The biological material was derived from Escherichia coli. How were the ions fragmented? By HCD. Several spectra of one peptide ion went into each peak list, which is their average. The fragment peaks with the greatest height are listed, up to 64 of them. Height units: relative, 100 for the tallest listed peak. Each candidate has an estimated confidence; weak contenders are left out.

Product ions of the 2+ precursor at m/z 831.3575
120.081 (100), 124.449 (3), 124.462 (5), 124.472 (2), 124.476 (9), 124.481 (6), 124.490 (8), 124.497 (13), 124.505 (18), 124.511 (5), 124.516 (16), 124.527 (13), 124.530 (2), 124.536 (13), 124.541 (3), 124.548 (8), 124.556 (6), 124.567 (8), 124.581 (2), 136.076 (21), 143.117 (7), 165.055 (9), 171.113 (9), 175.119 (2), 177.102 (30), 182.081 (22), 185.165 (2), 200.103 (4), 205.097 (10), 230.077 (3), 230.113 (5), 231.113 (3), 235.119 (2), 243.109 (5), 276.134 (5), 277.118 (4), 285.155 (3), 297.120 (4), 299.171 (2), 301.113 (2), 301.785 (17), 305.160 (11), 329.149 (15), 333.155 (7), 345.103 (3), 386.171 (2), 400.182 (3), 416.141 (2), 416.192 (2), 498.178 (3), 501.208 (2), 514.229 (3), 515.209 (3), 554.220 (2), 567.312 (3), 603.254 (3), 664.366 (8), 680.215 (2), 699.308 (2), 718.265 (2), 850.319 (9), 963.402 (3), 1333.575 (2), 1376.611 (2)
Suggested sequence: VANDDGYDLGQGAGFY (0.99)
Chemical formula: C73H100N18O27
Theoretical neutral mass: 1660.7005 Da
Share of listed intensity explained: 55%
Species: Escherichia coli
Stretches of unproven order: V1-A2, G6-D8, G10-Q11, G12-A13
Explained peaks:
120.081 100 imm(F)
124.449 3 ?
124.462 5 ?
124.472 2 ?
124.476 9 ?
124.481 6 ?
124.490 8 ?
124.497 13 ?
124.505 18 ?
124.511 5 ?
124.516 16 ?
124.527 13 ?
124.530 2 ?
124.536 13 ?
124.541 3 ?
124.548 8 ?
124.556 6 ?
124.567 8 ?
124.581 2 ?
136.076 21 imm(Y)
143.117 7 a2
165.055 9 ?
171.113 9 b2
175.119 2 ?
177.102 30 int(GF-CO)
182.081 22 y1
185.165 2 ?
200.103 4 ?
205.097 10 int(GF)
230.077 3 int(ND)
230.113 5 ?
231.113 3 ?
235.119 2 ?
243.109 5 int(GQG)
276.134 5 int(AGF)
277.118 4 ?
285.155 3 b3
297.120 4 ?
299.171 2 int(LGQ)
301.113 2 int(AND)
301.785 17 ?
305.160 11 ?
329.149 15 y2
333.155 7 int(GAGF)
345.103 3 int(NDD)
386.171 2 y3
400.182 3 b4
416.141 2 int(ANDD)
416.192 2 ?
498.178 3 b5-NH3
501.208 2 ?
514.229 3 y5
515.209 3 b5
554.220 2 b6-H2O
567.312 3 ?
603.254 3 ?
664.366 8 ?
680.215 2 ?
699.308 2 y7
718.265 2 b7-NH3
850.319 9 b8
963.402 3 b9
1333.575 2 b14
1376.611 2 ?